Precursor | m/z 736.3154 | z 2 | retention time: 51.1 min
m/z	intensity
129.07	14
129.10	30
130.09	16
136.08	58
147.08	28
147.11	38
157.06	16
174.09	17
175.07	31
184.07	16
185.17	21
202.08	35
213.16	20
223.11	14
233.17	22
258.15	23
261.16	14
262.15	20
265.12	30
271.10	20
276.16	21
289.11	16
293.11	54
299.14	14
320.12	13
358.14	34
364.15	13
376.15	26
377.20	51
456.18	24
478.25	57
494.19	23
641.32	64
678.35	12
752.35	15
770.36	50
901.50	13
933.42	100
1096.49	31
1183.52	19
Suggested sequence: SSNSYYEYTTEK, very strong, 99%
Formula: C64H90N14O26; Theoretical neutral mass: 1470.6151 Da; Precursor error: +0.8 ppm; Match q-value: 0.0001; Protein: DUF4015 domain-containing protein (HMPREF0397_1175, D5RD90); Position in protein: 30-41; Observed mass: 1470.616 Da
Labelled peaks: y7 = 933.42 | y5 = 641.32 | imm Y = 136.08 | y4 = 478.25 | internal YE = 293.11 | y3 = 377.20 | y6 = 770.36 | y1 = 147.11 | internal SN = 202.08 | b4-H2O = 358.14 | y8 = 1096.49 | b2 = 175.07 | internal YT = 265.12 | y1-H2O = 129.10 | a2 = 147.08 | b4 = 376.15 | internal YYE = 456.18 | y2-H2O = 258.15 | y2 = 276.16 | b3-H2O = 271.10 | y9 = 1183.52 | internal SN-CO = 174.09 | internal SN-H2O = 184.07 | y1-NH3 = 130.09 | b2-H2O = 157.06 | b3 = 289.11 | y6-H2O = 752.35

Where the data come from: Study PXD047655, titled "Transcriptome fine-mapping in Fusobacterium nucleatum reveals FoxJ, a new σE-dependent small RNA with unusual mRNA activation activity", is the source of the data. Derived from Fusobacterium nucleatum subsp. nucleatum ATCC 23726. The sample: strain: ATCC 23726; material: cells; genome: NZ_CP028109.1. For digestion, trypsin was used. For these measurements the instrument was Orbitrap Fusion and fragmentation was done by HCD.